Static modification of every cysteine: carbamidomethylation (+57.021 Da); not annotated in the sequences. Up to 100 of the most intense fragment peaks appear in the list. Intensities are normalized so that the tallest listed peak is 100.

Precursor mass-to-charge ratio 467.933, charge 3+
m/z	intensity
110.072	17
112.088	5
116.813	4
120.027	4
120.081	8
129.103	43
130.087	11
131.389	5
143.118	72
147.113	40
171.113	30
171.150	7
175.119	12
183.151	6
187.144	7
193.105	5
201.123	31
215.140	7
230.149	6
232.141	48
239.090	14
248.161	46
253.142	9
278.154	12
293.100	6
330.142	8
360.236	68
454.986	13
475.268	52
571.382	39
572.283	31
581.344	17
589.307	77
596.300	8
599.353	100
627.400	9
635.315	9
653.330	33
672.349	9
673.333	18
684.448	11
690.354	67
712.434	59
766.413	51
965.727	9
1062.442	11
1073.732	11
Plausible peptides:
1. [+43.0058]-VNKITITNDKGR	99%
Elemental formula: C58H104N20O20
Share of listed intensity explained: 49%
Protein's organism: Homo sapiens
Order taken from the database: V1-T5
Peak annotations: {"y1": 175.119, "y2": 232.141, "y3": 360.236, "y4": 475.268, "y5": 589.307, "y6": 690.354, "b5": 599.353, "b6": 712.434, "y5-NH3": 572.283, "y6-H2O": 672.349, "y6-NH3": 673.333, "b5-H2O": 581.344, "internal IT-CO": 187.144, "internal IT": 215.140, "imm(R-NH3)": 112.088}

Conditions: Organism(s): Homo sapiens. Digestion protease: trypsin. The spectra were recorded with HCD fragmentation.